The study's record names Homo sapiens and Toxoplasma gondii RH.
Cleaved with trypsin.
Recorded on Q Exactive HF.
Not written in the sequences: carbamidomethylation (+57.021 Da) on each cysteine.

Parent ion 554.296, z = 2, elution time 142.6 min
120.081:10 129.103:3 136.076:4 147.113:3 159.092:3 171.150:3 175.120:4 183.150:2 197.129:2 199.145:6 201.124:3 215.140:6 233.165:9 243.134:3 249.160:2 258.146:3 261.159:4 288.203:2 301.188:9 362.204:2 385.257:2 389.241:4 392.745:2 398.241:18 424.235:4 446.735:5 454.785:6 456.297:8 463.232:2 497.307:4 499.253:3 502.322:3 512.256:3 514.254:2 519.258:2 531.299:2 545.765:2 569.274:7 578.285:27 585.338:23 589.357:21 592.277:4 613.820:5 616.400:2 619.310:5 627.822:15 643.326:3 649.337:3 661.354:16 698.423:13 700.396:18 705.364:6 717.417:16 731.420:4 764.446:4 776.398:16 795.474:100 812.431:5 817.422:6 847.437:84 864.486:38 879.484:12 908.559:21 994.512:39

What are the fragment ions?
[(147.113, "y1+ +K"), (463.232, "y4+ +NAM"), (592.277, "y5+ +E"), (705.364, "y6+ +L"), (776.398, "y7+ +A"), (847.437, "y8+ +A"), (994.512, "y9+ +F"), (261.159, "b2+ +LF"), (129.103, "y1-H2O+"), (812.431, "b8-H2O+"), (233.165, "a2+"), (120.081, "imm F")]

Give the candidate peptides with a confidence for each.
LFAALENAMK
How sure: 99%
Other possibilities: none close
Probably co-isolated: VVLPIEAPIR, 2+, precursor 553.85. Ions: y1+ 175.120, b2+ 199.145, y2+ 288.203, y3+ 385.257, y4+ 456.297, y5+ 585.338, y6+ 698.423, y7+ 795.474, y8+ 908.559